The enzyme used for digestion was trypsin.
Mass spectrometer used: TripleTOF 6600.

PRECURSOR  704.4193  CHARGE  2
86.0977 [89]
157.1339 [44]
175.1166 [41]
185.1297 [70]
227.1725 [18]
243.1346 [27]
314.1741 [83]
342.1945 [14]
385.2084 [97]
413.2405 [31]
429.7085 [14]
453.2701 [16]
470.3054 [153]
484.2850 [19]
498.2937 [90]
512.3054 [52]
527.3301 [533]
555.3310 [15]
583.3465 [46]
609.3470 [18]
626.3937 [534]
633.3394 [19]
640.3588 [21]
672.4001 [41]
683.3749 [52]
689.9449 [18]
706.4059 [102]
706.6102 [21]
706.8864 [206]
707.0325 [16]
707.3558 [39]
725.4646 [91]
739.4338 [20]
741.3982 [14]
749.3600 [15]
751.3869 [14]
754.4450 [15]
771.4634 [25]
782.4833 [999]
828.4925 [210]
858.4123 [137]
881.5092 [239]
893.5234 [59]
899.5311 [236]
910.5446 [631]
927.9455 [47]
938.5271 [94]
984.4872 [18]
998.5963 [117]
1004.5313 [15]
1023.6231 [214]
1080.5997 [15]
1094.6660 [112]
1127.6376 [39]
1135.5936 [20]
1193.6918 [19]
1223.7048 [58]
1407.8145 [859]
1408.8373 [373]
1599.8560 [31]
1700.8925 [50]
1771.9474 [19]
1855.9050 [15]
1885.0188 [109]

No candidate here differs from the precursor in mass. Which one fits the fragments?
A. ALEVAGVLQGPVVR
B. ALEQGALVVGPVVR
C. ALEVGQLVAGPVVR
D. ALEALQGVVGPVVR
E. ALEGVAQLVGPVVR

The peptide is ALEALQGVVGPVVR (D). The number of matched b and y ions is 13 for A, 12 for B, 11 for C, 17 for D and 10 for E.

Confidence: near certain, 99%
Annotation: 782.4833 = y8, 910.5446 = y9, 626.3937 = y6, 527.3301 = y5, 881.5092 = b9, 1023.6231 = y10, 470.3054 = y4, 1094.6660 = y11, 385.2084 = b4, 938.5271 = b10, 725.4646 = y7, 498.2937 = b5, 86.0977 = imm(L/I), 314.1741 = b3, 185.1297 = b2, 893.5234 = y9-NH3, 1223.7048 = y12, 683.3749 = b7, 157.1339 = a2, 175.1166 = y1, 243.1346 = LE internal